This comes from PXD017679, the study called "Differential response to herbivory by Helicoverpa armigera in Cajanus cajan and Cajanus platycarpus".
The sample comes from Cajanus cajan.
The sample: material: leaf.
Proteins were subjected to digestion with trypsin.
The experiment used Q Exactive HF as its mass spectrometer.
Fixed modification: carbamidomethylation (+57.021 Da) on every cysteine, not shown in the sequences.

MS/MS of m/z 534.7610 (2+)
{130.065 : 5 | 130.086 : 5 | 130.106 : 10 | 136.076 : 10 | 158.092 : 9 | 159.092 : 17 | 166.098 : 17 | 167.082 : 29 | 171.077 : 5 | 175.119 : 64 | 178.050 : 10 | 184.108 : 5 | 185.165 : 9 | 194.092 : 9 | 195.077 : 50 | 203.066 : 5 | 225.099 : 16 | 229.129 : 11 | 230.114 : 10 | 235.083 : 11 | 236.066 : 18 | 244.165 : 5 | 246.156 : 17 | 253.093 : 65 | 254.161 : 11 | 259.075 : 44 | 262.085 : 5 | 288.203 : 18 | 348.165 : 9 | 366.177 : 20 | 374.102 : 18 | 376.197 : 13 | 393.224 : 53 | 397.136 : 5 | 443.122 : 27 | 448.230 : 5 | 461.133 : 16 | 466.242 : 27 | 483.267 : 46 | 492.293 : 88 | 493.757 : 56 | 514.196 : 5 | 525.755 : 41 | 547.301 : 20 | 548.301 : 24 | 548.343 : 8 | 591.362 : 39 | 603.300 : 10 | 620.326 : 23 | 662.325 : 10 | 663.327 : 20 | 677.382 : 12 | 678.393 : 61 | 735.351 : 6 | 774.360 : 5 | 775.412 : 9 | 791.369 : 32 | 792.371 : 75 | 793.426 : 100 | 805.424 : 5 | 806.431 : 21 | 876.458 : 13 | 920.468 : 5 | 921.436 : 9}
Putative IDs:
* QM(ox)DSVVFAR (99%)
PTMs: oxidation on M2; Formula: C45H73N13O15S; Theoretical neutral mass: 1067.5070 Da; Mass error: +0.4 ppm; Matched intensity: 42%; Cleavages seen: 7 of 8; Protein: Thioredoxin H-type 5 (KK1_033714, A0A151RQH2); Location: 229-237; Taxon: Cajanus cajan; Precursor neutral mass: 1067.507 Da; Order not shown by the fragments: Q1-M2
Interpreted peaks: 158.092 y1-NH3, 175.119 y1, 203.066 int(DS), 229.129 y2-NH3, 246.156 y2, 259.075 b2-NH3, 374.102 b3-NH3, 376.197 y3-NH3, 393.224 y3, 461.133 b4-NH3, 492.293 y4, 525.755 p-H2O++, 591.362 y5, 678.393 y6, 775.412 y7-H2O, 793.426 y7, 876.458 y8-CH4SO